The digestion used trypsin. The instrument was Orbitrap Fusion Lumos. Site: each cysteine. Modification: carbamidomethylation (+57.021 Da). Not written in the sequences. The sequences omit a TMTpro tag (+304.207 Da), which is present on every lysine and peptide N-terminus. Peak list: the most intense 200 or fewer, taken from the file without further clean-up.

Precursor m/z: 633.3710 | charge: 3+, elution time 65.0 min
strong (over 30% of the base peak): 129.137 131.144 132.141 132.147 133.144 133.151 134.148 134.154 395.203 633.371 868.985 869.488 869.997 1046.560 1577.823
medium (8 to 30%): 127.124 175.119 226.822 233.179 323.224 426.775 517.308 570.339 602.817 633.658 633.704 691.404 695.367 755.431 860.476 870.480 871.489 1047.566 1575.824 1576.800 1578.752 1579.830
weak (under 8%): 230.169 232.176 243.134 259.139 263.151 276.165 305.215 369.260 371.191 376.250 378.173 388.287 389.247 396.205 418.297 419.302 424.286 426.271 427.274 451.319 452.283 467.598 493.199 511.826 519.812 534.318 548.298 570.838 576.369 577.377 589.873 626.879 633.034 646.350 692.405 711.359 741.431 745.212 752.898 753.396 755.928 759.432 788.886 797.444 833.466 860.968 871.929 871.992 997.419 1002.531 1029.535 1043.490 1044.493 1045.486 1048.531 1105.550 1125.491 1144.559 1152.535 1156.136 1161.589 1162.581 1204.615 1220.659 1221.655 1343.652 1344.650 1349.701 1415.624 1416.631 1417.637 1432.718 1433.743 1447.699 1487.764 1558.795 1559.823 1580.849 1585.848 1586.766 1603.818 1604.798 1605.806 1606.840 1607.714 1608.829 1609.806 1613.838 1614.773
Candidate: KDWTIEQITR (99%)
Mods: only the fixed ones
Theoretical neutral mass: 1897.0918 Da
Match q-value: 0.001
Precursor neutral mass: 1897.091 Da
Order not shown by the fragments: none
Fragment matches: p^3 (633.371); reporter ion (133.151); reporter ion (133.144); reporter ion (134.148); reporter ion (132.141); reporter ion (132.147); reporter ion (131.144); reporter ion (129.137); reporter ion (134.154); y8 (1046.560); p^3 iso1 (633.704); b2^2 (426.775); y7 (860.476); b6^2 (691.404); y1 (175.119); reporter ion (127.124); y4 (517.308); b4^2 (570.339); y8 iso1 (1047.566); b7^2 (755.431); y9 (1161.589); b5^2 (626.879); cleaved tag (305.215); y5 (646.350); y6 (759.432); b1^2 (369.260); b7^2 iso1 (755.928); b2^2 iso1 (427.274); y6-18 (741.431); b3^2 (519.812); y2 (276.165); y2-17 (259.139); b4^2 iso1 (570.838); internal IEQ (371.191); y9-17 (1144.559); y8-17 (1029.535); y3 (389.247)